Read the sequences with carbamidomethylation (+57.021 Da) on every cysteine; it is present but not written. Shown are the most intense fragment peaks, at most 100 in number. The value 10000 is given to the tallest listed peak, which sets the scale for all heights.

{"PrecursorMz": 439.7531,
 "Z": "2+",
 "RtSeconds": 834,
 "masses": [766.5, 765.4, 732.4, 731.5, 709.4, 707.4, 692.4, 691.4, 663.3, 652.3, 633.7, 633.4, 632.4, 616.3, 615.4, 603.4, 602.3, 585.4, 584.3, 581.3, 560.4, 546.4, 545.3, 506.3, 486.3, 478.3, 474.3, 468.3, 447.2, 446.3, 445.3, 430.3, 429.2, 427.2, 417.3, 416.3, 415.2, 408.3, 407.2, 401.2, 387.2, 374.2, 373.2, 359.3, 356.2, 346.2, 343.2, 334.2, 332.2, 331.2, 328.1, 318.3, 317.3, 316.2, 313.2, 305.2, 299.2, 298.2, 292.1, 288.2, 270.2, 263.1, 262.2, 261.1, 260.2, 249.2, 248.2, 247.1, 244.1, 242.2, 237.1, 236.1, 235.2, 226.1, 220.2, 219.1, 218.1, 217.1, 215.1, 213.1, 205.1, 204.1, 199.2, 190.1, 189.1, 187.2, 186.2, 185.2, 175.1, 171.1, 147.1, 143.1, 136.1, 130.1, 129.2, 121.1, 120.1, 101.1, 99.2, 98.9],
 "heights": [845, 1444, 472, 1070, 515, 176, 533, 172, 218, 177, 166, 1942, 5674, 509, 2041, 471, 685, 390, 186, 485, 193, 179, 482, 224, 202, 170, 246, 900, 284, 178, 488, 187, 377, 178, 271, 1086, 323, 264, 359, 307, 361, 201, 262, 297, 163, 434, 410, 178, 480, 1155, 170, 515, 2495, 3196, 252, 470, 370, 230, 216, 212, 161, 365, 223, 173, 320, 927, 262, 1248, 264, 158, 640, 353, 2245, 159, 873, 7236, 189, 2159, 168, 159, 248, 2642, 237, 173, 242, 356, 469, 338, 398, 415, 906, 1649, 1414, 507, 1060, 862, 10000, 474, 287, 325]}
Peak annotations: y1 147.1; y2 204.1; y3 317.3; y4 416.3; y5 545.3; y6 632.4; y7 731.5; b2 247.1; b7 732.4; y1-H2O 129.2; y2-H2O 186.2; y6-NH3 615.4; b3-H2O 316.2; b4-H2O 445.3; a2 219.1; y4 isotope 417.3; b4-H2O isotope 446.3; y5 isotope 546.4; y6-NH3 isotope 616.3; y6 isotope 633.4
Candidate peptides:
1) FVSEVIGK [99%]
Modifications: none
Elemental formula: C41H67N9O12
Mass error: +0.8 ppm
Bond coverage: 7 of 7
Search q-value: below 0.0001
Organism: Nitrosopumilus maritimus

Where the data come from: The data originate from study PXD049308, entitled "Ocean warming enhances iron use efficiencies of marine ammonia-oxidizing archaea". The sample under study is from Nitrosopumilus maritimus SCM1. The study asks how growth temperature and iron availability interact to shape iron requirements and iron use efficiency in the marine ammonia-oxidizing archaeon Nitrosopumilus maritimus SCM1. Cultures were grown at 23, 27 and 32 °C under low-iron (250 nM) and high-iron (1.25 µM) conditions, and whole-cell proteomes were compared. Recorded for this sample: strain: SCM1; material: whole cells; medium: trace metal clean medium with 1 mM ammonia. The digesting enzyme was trypsin. Instrument: Orbitrap Fusion. Fragment masses are of low resolution, good to about 0.5 m/z.